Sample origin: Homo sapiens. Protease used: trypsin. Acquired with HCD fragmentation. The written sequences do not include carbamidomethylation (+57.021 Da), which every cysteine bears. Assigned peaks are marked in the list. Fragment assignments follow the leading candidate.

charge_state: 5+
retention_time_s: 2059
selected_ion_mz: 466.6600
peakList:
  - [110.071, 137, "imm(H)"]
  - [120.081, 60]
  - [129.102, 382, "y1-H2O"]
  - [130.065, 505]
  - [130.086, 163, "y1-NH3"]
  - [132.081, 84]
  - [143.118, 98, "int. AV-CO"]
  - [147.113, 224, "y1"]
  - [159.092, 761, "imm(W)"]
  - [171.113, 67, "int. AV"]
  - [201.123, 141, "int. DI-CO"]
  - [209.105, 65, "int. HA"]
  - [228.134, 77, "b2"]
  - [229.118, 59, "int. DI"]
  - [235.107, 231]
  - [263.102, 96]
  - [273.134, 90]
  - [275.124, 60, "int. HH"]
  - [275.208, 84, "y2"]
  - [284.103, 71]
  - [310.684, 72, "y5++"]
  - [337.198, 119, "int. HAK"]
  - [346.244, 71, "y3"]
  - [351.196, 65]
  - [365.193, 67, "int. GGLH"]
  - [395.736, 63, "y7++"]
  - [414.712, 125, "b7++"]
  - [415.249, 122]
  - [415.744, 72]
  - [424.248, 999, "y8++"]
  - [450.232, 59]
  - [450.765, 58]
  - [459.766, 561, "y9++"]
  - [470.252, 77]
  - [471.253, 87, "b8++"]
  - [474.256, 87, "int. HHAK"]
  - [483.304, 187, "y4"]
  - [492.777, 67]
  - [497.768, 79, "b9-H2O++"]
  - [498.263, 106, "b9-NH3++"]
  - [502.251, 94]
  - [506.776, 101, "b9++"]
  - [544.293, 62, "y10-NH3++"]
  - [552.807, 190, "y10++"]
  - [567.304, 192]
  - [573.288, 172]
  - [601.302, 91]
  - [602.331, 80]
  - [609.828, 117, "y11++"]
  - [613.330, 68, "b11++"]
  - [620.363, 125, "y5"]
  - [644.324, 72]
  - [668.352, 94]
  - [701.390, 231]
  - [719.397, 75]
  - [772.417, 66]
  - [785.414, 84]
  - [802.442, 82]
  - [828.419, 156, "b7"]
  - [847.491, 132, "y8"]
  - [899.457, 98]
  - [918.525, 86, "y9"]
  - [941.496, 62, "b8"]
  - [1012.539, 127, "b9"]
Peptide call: LNKQQTDIAVNWAGGLHHAKK - highly likely
Elemental formula: C103H165N33O29
Calculated monoisotopic mass: 2328.2451 Da
Backbone bonds with an ion: 14 of 20
Protein match: Histone deacetylase 1 (HDAC1, Q13547)
Residues: 124-144
Species: Homo sapiens
Measured neutral mass: 2328.264 Da